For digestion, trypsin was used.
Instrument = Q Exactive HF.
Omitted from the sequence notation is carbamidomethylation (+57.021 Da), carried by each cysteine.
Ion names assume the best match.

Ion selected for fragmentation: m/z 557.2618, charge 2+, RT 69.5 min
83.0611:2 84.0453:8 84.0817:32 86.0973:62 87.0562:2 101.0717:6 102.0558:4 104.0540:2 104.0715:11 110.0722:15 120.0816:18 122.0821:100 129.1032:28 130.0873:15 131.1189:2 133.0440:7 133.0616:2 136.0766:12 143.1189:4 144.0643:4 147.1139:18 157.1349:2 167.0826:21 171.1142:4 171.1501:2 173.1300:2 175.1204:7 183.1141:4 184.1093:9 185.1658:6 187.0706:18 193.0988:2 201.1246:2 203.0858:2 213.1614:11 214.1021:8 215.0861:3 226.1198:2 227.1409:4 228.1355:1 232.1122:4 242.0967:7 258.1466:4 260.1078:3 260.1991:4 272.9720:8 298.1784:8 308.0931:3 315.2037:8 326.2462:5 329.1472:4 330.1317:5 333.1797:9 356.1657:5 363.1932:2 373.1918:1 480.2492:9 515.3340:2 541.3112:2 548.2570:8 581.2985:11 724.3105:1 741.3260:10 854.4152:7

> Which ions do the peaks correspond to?
147.11 y1, 333.18 y3, 480.25 y4, 581.30 y5, 741.33 y6, 854.42 y7, 260.11 b2, 373.19 b3, 129.10 y1-H2O, 130.09 y1-NH3, 258.15 y2-H2O, 242.10 b2-H2O, 356.17 b3-NH3, 101.07 a1, 232.11 a2, 548.26 precursor-H2O^2, 84.05 imm E-H2O, 84.08 imm K-NH3, 86.10 imm L/I, 102.06 imm E, 104.05 imm M, 120.08 imm F, 133.04 imm C(cam)

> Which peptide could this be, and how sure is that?
1. QMLCTFGEK: 99%

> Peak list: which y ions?
y1, y3, y4, y5, y6 and y7.